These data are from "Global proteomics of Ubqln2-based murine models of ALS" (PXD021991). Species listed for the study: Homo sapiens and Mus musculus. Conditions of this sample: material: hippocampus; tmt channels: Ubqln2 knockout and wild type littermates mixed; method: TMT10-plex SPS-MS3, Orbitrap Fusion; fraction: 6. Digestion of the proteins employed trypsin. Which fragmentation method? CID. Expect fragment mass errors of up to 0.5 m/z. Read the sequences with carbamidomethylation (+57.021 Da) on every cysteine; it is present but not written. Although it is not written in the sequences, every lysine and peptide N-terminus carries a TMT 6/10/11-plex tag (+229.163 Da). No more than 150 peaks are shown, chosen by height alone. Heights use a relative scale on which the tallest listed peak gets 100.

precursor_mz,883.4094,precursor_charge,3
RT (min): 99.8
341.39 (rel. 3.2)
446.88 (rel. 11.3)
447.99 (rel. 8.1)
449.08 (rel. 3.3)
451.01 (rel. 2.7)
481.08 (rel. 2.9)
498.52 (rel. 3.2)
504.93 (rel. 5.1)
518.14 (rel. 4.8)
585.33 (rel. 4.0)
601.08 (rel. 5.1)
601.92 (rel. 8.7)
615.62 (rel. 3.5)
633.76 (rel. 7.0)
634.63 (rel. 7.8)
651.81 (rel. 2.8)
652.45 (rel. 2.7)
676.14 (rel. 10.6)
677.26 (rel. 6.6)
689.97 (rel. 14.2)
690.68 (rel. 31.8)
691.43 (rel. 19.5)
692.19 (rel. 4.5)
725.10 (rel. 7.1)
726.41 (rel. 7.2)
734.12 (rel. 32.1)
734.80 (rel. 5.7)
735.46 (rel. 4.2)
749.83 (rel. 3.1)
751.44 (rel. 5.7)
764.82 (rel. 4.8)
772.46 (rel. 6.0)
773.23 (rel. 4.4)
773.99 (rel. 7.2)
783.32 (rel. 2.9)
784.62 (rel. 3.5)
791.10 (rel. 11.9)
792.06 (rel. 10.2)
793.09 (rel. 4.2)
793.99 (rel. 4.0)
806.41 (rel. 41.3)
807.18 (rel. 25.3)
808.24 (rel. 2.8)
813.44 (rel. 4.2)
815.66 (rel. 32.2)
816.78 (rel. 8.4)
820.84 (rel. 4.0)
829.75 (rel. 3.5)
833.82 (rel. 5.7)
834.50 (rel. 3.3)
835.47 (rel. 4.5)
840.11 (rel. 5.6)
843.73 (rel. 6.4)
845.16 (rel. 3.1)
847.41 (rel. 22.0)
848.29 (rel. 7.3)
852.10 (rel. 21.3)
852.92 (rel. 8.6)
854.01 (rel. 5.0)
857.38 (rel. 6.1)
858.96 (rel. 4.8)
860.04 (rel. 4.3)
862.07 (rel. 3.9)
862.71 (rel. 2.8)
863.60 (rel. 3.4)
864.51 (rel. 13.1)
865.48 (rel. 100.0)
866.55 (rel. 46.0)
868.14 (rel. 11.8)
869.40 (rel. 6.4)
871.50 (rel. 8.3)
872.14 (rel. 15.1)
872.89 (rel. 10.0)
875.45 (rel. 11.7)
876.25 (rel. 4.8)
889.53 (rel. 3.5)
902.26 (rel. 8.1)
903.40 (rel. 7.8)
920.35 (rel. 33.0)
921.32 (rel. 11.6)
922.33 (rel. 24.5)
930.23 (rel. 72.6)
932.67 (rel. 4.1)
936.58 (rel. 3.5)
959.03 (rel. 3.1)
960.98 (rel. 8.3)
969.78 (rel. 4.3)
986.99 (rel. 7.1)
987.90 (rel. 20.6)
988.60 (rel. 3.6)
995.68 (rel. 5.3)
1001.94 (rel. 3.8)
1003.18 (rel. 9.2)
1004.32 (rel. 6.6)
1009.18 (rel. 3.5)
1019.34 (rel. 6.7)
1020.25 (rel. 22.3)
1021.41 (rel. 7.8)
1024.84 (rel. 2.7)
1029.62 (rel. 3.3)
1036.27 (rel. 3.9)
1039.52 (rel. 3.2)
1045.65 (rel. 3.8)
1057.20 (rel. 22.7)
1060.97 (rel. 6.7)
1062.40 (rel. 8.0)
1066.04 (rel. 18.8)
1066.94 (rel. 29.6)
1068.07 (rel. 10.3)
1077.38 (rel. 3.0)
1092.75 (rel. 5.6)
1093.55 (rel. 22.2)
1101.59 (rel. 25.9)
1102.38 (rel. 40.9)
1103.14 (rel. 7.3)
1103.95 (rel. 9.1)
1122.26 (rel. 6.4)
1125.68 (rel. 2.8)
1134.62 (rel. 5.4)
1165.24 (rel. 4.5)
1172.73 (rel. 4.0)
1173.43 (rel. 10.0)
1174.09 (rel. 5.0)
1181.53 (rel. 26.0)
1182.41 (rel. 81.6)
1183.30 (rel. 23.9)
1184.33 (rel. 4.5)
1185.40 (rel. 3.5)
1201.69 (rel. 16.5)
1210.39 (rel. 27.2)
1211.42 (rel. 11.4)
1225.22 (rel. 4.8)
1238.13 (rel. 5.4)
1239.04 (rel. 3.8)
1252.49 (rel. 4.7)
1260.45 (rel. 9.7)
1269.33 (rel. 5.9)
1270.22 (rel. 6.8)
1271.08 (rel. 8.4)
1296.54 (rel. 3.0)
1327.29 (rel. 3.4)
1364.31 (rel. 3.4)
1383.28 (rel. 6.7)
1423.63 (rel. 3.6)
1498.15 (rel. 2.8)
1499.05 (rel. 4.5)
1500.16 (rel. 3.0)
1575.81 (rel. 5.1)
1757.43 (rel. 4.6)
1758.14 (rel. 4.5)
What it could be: {"GGHVQLADGSDLSYVEDGTACGPN": "90%"}
Mods: only the fixed ones
Calculated mass: 2647.2023 Da
Precursor error: +1.5 ppm
Backbone bonds with an ion: 9 of 23
Neutral mass: 2647.206 Da
Peptide ends: one end was not made by the enzyme
Order taken from the database: G1-L12, G18-T19, C21-G22, P23-N24
Fragment ions:
446.88  b7++ or y4
518.14  y5
676.14  y7
690.68  b12++
734.12  b13++
791.10  y8
806.41  b14-H2O++
815.66  b14++
875.45  b7-NH3
876.25  b7-NH3 13C
902.26  y9-H2O
920.35  y9
921.32  y9 13C
1019.34  y10
1057.20  b19-H2O++
1066.04  b19++
1101.59  b20++
1181.53  y23++ or b21++
1182.41  y11
1183.30  y11 13C
1210.39  b22++